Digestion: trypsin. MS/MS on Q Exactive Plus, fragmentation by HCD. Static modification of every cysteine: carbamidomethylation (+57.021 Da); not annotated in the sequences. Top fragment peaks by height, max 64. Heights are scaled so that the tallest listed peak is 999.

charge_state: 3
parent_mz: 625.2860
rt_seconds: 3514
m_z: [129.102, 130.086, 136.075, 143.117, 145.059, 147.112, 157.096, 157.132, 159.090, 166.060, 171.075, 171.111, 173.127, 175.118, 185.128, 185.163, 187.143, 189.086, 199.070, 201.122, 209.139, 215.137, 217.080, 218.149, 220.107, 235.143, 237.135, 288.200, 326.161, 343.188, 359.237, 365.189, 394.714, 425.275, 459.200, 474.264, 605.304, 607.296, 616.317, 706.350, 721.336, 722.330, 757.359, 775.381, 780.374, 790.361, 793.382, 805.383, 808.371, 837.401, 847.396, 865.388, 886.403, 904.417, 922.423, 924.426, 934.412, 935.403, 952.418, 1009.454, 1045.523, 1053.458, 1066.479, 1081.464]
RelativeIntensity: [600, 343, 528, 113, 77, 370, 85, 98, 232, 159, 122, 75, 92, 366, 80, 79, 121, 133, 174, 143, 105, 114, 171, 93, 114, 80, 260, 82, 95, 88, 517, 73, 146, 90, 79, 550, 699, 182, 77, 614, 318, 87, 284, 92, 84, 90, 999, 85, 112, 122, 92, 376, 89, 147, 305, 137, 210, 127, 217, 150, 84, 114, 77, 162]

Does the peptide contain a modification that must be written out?
No, none.

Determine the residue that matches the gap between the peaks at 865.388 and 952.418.
Gap 87.030: serine (S), residue mass 87.032.

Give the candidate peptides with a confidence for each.
WRYTNSGSESTMDAIR
Conf.: 0.99

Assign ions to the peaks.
{"175.118": "y1", "288.200": "y2", "359.237": "y3", "474.264": "y4", "605.304": "y5", "706.350": "y6", "793.382": "y7", "922.423": "y8", "1009.454": "y9", "1066.479": "y10", "343.188": "b2", "607.296": "b4", "721.336": "b5", "808.371": "b6", "865.388": "b7", "952.418": "b8", "1081.464": "b9", "904.417": "y8-H2O", "326.161": "b2-NH3", "790.361": "b6-H2O", "934.412": "b8-H2O", "935.403": "b8-NH3", "780.374": "a6", "924.426": "a8", "145.059": "int SG", "157.132": "int AI-CO", "171.075": "int ST-H2O", "185.128": "int AI", "189.086": "int ST", "199.070": "int SE-H2O", "217.080": "int SE", "136.075": "immonium Y", "159.090": "immonium W"}

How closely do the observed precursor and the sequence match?
Calculation gives m/z 625.2881, hence an error of -3.4 ppm.

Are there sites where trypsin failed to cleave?
Yes; the enzyme missed 1, after R2.

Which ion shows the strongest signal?
The ion y7 gives the peak at m/z 793.382; it corresponds to the last 7 residues (STMDAIR), charge 1+.

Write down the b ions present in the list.
b2, b4, b5, b6, b7, b8 and b9.